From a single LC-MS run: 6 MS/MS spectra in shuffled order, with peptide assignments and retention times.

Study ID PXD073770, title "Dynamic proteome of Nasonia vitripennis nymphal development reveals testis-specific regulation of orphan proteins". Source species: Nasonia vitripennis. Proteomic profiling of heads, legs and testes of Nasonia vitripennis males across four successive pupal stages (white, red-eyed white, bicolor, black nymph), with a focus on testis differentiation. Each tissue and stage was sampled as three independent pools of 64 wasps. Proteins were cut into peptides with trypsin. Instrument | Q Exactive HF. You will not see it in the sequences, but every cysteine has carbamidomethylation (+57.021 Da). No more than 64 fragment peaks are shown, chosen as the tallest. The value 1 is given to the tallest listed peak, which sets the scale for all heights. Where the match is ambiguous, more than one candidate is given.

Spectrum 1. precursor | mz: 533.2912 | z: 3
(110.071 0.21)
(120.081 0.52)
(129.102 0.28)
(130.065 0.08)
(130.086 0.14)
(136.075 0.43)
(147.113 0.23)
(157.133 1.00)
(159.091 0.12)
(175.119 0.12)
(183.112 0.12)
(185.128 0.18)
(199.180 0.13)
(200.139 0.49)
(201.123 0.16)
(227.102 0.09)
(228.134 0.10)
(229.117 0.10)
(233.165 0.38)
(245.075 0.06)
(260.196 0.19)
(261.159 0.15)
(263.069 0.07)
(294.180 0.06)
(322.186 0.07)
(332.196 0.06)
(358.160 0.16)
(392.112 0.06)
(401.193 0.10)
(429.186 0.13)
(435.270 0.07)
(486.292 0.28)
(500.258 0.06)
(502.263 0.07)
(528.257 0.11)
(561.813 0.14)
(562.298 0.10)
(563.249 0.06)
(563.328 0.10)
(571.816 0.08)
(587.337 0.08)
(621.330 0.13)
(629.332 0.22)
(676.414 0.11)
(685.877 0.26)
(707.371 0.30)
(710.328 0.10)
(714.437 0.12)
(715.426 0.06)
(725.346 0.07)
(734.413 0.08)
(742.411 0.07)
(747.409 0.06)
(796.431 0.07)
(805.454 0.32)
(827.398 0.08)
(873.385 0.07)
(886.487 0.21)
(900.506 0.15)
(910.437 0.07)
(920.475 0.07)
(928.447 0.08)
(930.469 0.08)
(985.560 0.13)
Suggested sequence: AIGSFHVDAITPEIK (confidence 99%)
Peaks accounted for:
mz,ion
147.113,y(1)
260.196,y(2)
486.292,y(4)
587.337,y(5)
886.487,y(8)
985.560,y(9)
561.813,y(10)++
707.371,y(13)++
185.128,b(2)
827.398,b(8)
129.102,y(1)-H2O
130.086,y(1)-NH3
157.133,a(2)
429.186,internal GSFH
110.071,H immonium
120.081,F immonium
Eluted at 63.0 min

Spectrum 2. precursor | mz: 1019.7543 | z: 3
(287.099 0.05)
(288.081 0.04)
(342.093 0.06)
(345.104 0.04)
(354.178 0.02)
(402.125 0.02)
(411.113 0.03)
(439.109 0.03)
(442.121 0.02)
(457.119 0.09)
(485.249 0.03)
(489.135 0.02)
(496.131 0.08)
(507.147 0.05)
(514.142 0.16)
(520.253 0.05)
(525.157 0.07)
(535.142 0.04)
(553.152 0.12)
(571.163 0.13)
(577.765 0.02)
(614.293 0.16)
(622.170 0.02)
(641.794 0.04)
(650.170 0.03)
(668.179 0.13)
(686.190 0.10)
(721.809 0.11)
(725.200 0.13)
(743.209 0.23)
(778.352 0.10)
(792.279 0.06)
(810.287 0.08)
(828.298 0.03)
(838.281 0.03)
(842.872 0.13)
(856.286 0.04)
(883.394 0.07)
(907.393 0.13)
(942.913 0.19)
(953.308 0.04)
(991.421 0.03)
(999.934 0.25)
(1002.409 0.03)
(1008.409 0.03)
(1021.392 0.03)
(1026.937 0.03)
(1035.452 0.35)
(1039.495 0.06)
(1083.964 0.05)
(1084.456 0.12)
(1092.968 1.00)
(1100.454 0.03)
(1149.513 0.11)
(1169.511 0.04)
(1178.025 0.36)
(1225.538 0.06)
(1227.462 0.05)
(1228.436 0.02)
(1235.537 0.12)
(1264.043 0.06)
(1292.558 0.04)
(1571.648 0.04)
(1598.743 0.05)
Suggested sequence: QDDDGGDGIDANAEELCQDRPGDEYFR (confidence 99%)
Peaks accounted for:
mz,ion
485.249,y(3)
614.293,y(4)
883.394,y(7)
1039.495,y(8)
520.253,y(8)++
577.765,y(9)++
641.794,y(10)++
721.809,y(11)++
778.352,y(12)++
842.872,y(13)++
907.393,y(14)++
942.913,y(15)++
999.934,y(16)++
1035.452,y(17)++
1092.968,y(18)++
1149.513,y(19)++
1178.025,y(20)++
1235.537,y(21)++
1264.043,y(22)++
1292.558,y(23)++
991.421,y(16)-NH3++
1026.937,y(17)-NH3++
1083.964,y(18)-H2O++
1084.456,y(18)-NH3++
1169.511,y(20)-NH3++
342.093,b(3)-NH3
457.119,b(4)-NH3
514.142,b(5)-NH3
571.163,b(6)-NH3
686.190,b(7)-NH3
743.209,b(8)-NH3
287.099,internal GGDG
288.081,internal DDG
345.104,internal DDGG
Eluted at 72.5 min

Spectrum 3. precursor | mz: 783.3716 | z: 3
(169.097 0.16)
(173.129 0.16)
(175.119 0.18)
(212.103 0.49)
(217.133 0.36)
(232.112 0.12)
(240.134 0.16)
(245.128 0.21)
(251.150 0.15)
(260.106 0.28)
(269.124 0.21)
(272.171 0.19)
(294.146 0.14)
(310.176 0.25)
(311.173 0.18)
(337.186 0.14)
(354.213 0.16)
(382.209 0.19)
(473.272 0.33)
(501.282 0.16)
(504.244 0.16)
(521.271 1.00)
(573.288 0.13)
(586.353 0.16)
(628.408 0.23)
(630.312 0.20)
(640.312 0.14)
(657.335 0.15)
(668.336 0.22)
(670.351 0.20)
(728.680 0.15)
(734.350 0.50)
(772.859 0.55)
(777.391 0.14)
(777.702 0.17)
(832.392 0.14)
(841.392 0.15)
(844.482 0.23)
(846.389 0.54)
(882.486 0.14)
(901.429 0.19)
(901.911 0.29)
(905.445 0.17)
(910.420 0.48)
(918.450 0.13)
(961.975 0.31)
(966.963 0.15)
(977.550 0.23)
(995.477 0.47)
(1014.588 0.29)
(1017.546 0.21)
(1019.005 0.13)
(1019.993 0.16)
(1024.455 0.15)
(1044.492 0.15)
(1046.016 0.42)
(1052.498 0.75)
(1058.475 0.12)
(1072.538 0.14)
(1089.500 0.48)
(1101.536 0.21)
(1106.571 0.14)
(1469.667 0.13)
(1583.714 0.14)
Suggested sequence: FPNGLQFPSRN(+0.98)GNSYFPNYK (confidence 90%)
Peaks accounted for:
mz,ion
310.176,y(2)
521.271,y(4)
668.336,y(5)
1089.500,y(9)
772.859,y(13)++
846.389,y(14)++
910.420,y(15)++
966.963,y(16)++
995.477,y(17)++
1052.498,y(18)++
734.350,y(19)+++
245.128,b(2)
657.335,b(6)
630.312,b(11)++
504.244,y(4)-NH3
901.911,y(15)-NH3++
640.312,b(6)-NH3
217.133,a(2)
777.702,precursor-NH3+++
212.103,internal PN
269.124,internal PNG
382.209,internal PNGL
Eluted at 74.8 min

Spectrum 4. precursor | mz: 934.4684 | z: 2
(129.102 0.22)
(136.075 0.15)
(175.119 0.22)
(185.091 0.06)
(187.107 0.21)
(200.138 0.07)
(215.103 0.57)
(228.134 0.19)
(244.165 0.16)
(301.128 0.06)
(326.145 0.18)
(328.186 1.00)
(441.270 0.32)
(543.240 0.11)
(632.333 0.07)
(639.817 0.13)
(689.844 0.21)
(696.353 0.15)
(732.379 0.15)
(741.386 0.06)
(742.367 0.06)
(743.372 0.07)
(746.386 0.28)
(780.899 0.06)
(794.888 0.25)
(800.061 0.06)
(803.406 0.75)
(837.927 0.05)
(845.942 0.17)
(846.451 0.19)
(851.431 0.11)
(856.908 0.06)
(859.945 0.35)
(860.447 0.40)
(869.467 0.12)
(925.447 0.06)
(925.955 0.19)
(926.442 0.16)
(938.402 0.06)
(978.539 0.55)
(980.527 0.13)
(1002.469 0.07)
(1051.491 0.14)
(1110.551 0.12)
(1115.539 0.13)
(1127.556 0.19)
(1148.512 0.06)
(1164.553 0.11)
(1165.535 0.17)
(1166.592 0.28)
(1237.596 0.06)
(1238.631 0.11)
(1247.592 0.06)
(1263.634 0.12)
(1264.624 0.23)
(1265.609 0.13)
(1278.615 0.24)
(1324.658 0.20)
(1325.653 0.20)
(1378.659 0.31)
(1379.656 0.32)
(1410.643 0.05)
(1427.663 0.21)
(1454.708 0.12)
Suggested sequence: DVLIYHKQEHDLNIM (confidence 99%)
Peaks accounted for:
mz,ion
742.367,y(6)
1127.556,y(9)
1264.624,y(10)
1427.663,y(11)
215.103,b(2)
328.186,b(3)
441.270,b(4)
741.386,b(6)
1263.634,b(10)
632.333,b(10)++
1378.659,b(11)
689.844,b(11)++
746.386,b(12)++
803.406,b(13)++
859.945,b(14)++
1247.592,y(10)-NH3
1410.643,y(11)-NH3
980.527,b(8)-NH3
794.888,b(13)-NH3++
851.431,b(14)-NH3++
187.107,a(2)
925.955,precursor-NH3++
200.138,internal LN-CO
228.134,internal LN
301.128,internal YH
136.075,Y immonium
860.447,b(14)++ isotope
1379.656,b(11) isotope
Eluted at 55.1 min

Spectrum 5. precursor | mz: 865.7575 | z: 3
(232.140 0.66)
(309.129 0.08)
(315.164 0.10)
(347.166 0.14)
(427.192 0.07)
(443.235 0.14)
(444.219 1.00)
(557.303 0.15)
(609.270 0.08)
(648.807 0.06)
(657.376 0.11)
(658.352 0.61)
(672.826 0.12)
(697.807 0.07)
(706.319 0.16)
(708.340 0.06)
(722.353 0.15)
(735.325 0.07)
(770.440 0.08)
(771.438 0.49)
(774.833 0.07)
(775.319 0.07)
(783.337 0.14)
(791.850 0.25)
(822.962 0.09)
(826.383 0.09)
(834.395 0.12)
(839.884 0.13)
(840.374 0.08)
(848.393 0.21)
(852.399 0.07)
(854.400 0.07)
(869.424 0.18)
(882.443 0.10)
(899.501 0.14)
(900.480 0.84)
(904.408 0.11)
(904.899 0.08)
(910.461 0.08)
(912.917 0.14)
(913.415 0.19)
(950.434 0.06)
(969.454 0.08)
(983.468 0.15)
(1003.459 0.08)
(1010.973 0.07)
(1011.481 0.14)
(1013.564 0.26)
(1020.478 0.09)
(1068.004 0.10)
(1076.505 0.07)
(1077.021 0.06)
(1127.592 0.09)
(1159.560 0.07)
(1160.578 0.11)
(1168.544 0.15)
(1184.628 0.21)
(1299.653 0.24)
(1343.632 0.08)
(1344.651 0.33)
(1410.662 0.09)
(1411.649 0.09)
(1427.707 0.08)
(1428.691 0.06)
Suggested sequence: GNHKGDLFNGQQDGNIEITLPN(+0.98)GR (confidence 99%)
Peaks accounted for:
mz,ion
232.140,y(2)
347.166,y(3)
444.219,y(4)
557.303,y(5)
658.352,y(6)
771.438,y(7)
900.480,y(8)
1013.564,y(9)
1127.592,y(10)
1184.628,y(11)
1299.653,y(12)
1427.707,y(13)
309.129,b(3)
609.270,b(6)
722.353,b(7)
869.424,b(8)
983.468,b(9)
1168.544,b(11)
648.807,b(12)++
1411.649,b(13)
706.319,b(13)++
791.850,b(15)++
848.393,b(16)++
912.917,b(17)++
969.454,b(18)++
427.192,y(4)-NH3
1410.662,y(13)-NH3
852.399,b(8)-NH3
697.807,b(13)-NH3++
783.337,b(15)-NH3++
839.884,b(16)-NH3++
904.408,b(17)-NH3++
1010.973,b(19)-H2O++
1011.481,b(19)-NH3++
1068.004,b(20)-NH3++
913.415,b(17)++ isotope
Eluted at 59.9 min

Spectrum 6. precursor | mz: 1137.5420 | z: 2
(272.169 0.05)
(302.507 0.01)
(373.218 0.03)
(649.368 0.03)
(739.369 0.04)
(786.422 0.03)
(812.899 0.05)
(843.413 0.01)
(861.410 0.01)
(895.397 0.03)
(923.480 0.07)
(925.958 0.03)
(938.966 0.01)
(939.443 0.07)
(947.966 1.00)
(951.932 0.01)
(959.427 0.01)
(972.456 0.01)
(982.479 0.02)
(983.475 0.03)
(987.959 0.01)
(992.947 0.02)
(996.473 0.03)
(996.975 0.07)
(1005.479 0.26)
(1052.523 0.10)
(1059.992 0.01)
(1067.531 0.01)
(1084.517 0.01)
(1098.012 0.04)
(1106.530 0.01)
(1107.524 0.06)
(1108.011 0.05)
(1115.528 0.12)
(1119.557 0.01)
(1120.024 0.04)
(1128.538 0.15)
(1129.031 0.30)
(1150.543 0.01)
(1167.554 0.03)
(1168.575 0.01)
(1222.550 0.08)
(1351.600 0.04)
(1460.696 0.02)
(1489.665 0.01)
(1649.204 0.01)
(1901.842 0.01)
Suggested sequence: YTN(+0.98)GVNFPGRDEHHYITPR (confidence 95%)
Peaks accounted for:
mz,ion
272.169,y(2)
373.218,y(3)
649.368,y(5)
786.422,y(6)
923.480,y(7)
1052.523,y(8)
1167.554,y(9)
739.369,y(12)++
812.899,y(13)++
947.966,y(16)++
1005.479,y(17)++
1107.524,b(10)
1222.550,b(11)
1351.600,b(12)
1901.842,b(16)
1150.543,y(9)-NH3
1460.696,y(12)-NH3
861.410,y(14)-NH3++
938.966,y(16)-H2O++
939.443,y(16)-NH3++
996.473,y(17)-H2O++
996.975,y(17)-NH3++
992.947,b(17)-H2O++
1128.538,precursor-H2O++
1129.031,precursor-NH3++
Eluted at 38.3 min